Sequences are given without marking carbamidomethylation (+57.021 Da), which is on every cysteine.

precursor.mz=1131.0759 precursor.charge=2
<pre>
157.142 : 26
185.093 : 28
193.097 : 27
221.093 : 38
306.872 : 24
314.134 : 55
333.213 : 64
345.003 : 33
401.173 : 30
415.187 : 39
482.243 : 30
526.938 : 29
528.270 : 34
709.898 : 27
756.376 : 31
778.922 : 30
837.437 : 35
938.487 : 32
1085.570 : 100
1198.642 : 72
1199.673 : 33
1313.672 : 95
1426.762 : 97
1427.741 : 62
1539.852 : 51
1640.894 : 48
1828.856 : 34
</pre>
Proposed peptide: GYSPTDTLLDIFTNNYISVK (99%)
Molecular formula: C103H157N23O34
Theoretical neutral mass: 2260.1263 Da
Explained intensity: 64%
Bond coverage: 10 of 19
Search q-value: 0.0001
Annotation:
int SP	185.093
a2	193.097
b2	221.093
int PTD	314.134
y3	333.213
int PTDTL	528.270
y7	837.437
y8	938.487
y9	1085.570
y10	1198.642
y11	1313.672
y12	1426.762
y13	1539.852
y14	1640.894

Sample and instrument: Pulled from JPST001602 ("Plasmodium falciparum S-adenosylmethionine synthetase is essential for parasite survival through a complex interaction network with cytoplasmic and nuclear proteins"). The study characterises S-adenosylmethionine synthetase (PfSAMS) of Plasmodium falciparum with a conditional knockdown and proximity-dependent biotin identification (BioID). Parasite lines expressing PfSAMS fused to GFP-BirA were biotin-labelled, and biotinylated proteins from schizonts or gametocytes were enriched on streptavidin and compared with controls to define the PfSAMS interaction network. Enzyme: trypsin. The spectra were recorded with HCD fragmentation.